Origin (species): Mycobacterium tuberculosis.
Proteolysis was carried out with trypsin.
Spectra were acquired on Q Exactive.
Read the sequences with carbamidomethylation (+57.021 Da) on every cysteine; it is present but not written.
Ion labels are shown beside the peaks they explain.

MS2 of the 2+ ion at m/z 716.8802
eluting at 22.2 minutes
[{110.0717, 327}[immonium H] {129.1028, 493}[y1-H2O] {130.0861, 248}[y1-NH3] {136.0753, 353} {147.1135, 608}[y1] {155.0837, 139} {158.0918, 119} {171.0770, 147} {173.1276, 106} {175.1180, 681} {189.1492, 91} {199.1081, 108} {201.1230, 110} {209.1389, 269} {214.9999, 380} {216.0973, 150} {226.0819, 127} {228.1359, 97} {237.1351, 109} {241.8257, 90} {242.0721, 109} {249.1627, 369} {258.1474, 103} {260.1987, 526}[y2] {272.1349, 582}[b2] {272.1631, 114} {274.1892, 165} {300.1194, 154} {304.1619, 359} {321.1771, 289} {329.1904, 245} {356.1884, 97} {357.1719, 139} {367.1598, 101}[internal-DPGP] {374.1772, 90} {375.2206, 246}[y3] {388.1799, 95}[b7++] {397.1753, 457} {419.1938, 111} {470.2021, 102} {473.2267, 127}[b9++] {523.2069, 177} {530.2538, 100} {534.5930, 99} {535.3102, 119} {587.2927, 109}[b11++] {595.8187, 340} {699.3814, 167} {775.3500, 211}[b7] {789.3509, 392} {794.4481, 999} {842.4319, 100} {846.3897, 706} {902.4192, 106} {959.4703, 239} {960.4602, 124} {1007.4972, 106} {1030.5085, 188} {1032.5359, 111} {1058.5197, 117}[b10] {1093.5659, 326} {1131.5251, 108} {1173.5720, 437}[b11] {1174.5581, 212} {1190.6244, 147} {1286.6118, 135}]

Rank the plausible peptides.
RDPGPHDVAIDIK (0.98)

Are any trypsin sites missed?
Yes, 1; the enzyme did not cut after R1.

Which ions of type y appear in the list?
y1, y2 and y3.